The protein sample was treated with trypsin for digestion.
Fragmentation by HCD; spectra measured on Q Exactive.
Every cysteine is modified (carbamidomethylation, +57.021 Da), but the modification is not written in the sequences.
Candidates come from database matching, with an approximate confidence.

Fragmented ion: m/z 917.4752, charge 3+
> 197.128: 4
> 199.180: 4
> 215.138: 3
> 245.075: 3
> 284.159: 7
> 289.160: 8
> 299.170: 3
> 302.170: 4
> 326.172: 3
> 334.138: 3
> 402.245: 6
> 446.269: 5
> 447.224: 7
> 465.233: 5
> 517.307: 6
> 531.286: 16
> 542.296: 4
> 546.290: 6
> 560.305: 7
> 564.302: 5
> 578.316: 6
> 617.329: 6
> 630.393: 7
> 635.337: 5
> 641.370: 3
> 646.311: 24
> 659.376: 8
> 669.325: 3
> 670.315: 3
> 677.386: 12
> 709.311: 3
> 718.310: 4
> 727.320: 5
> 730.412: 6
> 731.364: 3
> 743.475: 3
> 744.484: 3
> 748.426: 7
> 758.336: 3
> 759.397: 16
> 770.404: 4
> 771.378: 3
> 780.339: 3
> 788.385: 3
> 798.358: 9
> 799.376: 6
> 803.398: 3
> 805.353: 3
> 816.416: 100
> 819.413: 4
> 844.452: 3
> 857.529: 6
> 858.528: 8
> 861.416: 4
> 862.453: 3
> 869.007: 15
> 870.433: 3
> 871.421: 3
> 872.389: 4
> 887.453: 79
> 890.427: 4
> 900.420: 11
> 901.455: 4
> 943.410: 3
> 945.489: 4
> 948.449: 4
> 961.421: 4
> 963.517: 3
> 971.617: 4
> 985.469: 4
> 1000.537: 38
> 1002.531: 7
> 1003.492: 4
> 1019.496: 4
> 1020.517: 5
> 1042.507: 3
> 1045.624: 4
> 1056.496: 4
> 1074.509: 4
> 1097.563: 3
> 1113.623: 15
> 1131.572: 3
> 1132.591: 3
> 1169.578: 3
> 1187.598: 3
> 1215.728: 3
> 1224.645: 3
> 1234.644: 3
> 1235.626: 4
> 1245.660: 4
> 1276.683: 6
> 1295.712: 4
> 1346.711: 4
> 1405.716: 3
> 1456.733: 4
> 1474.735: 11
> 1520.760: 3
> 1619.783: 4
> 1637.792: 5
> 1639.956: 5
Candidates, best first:
1. ITYSLVAGGTGPLDEYLIAGLDEINR [probable, 95%]
Modifications: none; Molecular formula: C123H196N30O41; Precursor mass error: -5.0 ppm; Bonds covered: 18 of 25; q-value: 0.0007; Stretches of unproven order: I1-T2, Y3-S4, G8-T10, G11-L13, N25-R26
Assigned peaks: 197.128 (b2-H2O); 215.138 (b2); 245.075 (int DE); 289.160 (y2); 326.172 (int PLD); 402.245 (y3); 447.224 (b4-H2O); 465.233 (b4); 531.286 (y4); 560.305 (b5-H2O); 578.316 (b5); 646.311 (y5); 659.376 (b6-H2O); 677.386 (b6); 730.412 (b7-H2O); 748.426 (b7); 759.397 (y6); 816.416 (y7); 844.452 (b9-H2O); 870.433 (y8-NH3); 887.453 (y8); 945.489 (b10-H2O); 963.517 (b10); 1000.537 (y9); 1002.531 (b11-H2O); 1113.623 (y10); 1276.683 (y11); 1405.716 (y12); 1456.733 (b15-H2O); 1474.735 (b15); 1520.760 (y13); 1619.783 (b16-H2O); 1637.792 (b16)